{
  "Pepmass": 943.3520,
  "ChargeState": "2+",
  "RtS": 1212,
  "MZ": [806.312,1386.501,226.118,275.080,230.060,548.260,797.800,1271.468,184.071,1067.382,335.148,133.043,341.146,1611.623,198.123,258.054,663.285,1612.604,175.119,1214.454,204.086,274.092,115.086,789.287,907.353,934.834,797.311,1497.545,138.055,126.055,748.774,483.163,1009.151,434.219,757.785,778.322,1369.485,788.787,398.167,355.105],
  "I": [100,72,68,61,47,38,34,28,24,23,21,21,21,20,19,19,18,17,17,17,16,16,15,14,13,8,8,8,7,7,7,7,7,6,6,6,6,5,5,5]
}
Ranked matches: {"C[+57.0215]NPQN[+0.9840]GFC[+57.0215]EDDNVC[+57.0215]R": 0.99}
Elemental formula: C72H108N24O30S3
Calculated monoisotopic mass: 1884.6825 Da
Precursor error: +3.7 ppm
Matched intensity: 79%
Cleavages seen: 13 of 14
Precursor neutral mass: 1884.689 Da
Order not shown by the fragments: C1-N2
Peak assignments:
| m/z | ion |
|---|---|
| 806.312 | y13^2 |
| 1386.501 | y11 |
| 226.118 | int(PQ) |
| 275.080 | b2 |
| 548.260 | y4 |
| 797.800 | y13-17^2 |
| 1271.468 | y10 |
| 1067.382 | y8 |
| 335.148 | y2 |
| 133.043 | a1 |
| 341.146 | int(PQN[+0.9840]) |
| 1611.623 | y13 |
| 198.123 | int(PQ-28) |
| 258.054 | b2-17 |
| 663.285 | y5 |
| 175.119 | y1 |
| 1214.454 | y9 |
| 907.353 | y7 |
| 934.834 | p-17^2 |
| 797.311 | y13-18^2 |
| 1497.545 | y12-17 |
| 748.774 | y12-18^2 |
| 483.163 | b4-17 |
| 434.219 | y3 |
| 757.785 | y12^2 |
| 778.322 | y6 |
| 1369.485 | y11-17 |
| 398.167 | int(PQN[+0.9840]G) |
| 355.105 | b3-17 |

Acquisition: Sample organism: Homo sapiens. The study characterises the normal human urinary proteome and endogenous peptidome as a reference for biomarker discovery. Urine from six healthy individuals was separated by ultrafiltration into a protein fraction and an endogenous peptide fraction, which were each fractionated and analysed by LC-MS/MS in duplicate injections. Sample conditions: material: urine; clinical group: healthy; extract: protein fraction (ultrafiltration retentate, digested); fraction: fraction 3-5; method: LC-MS/MS, Q Exactive. Fragmentation type: HCD.